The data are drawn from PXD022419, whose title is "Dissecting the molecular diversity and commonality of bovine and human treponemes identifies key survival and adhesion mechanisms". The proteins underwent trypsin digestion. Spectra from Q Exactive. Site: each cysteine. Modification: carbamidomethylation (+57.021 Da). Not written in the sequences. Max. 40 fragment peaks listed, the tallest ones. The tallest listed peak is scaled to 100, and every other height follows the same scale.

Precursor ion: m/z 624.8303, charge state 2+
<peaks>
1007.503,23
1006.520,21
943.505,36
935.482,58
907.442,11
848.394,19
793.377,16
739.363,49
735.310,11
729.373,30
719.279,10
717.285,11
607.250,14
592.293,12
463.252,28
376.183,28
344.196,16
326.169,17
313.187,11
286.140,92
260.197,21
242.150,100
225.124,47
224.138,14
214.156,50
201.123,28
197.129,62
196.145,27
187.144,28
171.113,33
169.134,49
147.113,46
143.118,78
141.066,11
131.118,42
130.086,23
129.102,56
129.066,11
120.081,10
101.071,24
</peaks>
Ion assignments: {"147.11": "y1", "260.20": "y2", "793.38": "y6", "1007.50": "y8", "242.15": "b2", "129.10": "y1-H2O", "130.09": "y1-NH3", "729.37": "y6-CH4SO", "943.51": "y8-CH4SO", "224.14": "b2-H2O", "225.12": "b2-NH3", "326.17": "b3-NH3", "101.07": "a1", "214.16": "a2"}
Proposed sequence: QLTLM[+15.9949]QEELK, probability 90%
PTMs: oxidation on M5
Calculated monoisotopic mass: 1247.6431 Da
Share of listed intensity explained: 39%
Order not fixed by the main ion series: Q1-L2, T3-L4, M5-E8
Likely interfering peptide: AVDLIQCAGGDK (2+), giving b2 171.11, b3 286.14, y4 376.18, y6 607.25, y7 735.31, y8 848.39